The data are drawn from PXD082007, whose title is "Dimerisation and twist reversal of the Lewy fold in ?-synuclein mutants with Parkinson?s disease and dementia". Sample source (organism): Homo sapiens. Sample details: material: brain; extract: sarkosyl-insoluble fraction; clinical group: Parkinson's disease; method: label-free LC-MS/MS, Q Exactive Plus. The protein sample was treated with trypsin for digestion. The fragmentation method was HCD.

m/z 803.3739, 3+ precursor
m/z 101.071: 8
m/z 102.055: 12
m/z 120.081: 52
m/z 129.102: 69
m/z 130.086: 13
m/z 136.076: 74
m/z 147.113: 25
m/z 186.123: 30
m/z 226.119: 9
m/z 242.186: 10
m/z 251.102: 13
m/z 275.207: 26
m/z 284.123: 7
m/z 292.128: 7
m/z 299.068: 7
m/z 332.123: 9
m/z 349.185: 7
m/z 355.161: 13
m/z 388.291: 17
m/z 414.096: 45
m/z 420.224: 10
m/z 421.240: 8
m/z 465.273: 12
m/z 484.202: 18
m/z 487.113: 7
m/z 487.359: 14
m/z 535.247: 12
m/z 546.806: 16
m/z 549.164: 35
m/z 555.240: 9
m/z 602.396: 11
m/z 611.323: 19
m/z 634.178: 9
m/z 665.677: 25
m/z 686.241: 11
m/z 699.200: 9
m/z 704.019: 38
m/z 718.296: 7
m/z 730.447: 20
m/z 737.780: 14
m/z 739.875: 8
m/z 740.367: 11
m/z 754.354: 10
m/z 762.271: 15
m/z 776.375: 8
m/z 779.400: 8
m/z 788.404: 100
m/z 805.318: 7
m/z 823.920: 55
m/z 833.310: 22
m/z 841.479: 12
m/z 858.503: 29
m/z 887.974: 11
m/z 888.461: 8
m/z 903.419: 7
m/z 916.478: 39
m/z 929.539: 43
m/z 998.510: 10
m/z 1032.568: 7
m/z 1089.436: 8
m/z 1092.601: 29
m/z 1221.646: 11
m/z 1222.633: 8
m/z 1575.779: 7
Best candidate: FC[+47.9847]DYGKAPGAEEYAQQDVLKK (90%)
Chemical formula: C105H158N26O37S | Calculated mass: 2407.1002 Da | Precursor error: -0.1 ppm | Matched intensity: 82% | Protein match: 2',3'-cyclic-nucleotide 3'-phosphodiesterase (CNP, P09543) | Measured neutral mass: 2407.100 Da
Labelled peaks: Imm-Q 101.071, Imm-E 102.055, Imm-F 120.081, y1-H2O 129.102, y1-NH3 130.086, Imm-Y 136.076, y1 147.113, internal-GK 186.123, internal-APG 226.119, internal-LK 242.186, y2 275.207, b2 299.068, internal-YGK 349.185, internal-PGAE 355.161, y3 388.291, b3 414.096, internal-YGKA 420.224, y7-NH3++ 421.240, y8++ 465.273, internal-PGAEE 484.202, internal-C[+47.9847]DYG 487.113, y4 487.359, y9++ 546.806, y10++ 611.323, b5 634.178, y18+++ 665.677, y19+++ 704.019, y6 730.447, y13++ 739.875, y20+++ 754.354, b6 762.271, y14-H2O++ 779.400, y14++ 788.404, a7 805.318, y15++ 823.920, b7 833.310, y7-NH3 841.479, y7 858.503, y16++ 887.974, y17++ 916.478, y8 929.539, y9 1092.601, y10 1221.646